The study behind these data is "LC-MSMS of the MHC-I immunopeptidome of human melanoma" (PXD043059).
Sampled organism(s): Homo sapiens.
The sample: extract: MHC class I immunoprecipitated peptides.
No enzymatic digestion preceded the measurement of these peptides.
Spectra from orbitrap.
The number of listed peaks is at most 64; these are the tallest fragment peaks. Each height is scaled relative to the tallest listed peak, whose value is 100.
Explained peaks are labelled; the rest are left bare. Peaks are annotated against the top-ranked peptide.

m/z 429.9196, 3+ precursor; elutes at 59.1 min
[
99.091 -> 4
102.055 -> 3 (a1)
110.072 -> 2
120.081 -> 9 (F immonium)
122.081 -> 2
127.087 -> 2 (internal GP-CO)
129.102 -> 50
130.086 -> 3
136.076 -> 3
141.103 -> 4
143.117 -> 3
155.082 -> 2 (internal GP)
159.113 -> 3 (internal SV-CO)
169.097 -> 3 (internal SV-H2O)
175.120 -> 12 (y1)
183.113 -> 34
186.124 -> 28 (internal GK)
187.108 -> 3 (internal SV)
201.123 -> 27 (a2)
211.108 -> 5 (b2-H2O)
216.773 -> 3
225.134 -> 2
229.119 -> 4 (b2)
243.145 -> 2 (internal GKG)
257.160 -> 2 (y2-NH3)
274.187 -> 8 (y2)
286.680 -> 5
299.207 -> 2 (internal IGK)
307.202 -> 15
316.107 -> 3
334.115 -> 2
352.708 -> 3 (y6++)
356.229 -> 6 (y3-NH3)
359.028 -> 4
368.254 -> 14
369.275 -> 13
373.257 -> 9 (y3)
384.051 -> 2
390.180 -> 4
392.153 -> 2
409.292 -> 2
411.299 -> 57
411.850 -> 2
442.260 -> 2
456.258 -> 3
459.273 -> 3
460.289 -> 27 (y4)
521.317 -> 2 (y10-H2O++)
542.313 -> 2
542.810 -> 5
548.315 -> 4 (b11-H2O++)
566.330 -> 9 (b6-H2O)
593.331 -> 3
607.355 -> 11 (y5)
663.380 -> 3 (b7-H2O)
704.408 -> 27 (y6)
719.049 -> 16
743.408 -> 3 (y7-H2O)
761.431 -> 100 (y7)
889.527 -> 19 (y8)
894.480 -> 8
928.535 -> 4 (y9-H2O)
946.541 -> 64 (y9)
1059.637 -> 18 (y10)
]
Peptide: EVIGKGPFSVVR
Reliability: near certain
Mods: none; Molecular formula: C59H98N16O16; Precursor mass error: +1.8 ppm; Bond coverage: 10 of 11; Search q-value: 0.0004; From protein: Peripheral plasma membrane protein CASK (CASK, O14936); Observed mass: 1286.737 Da; Order not shown by the fragments: E1-V2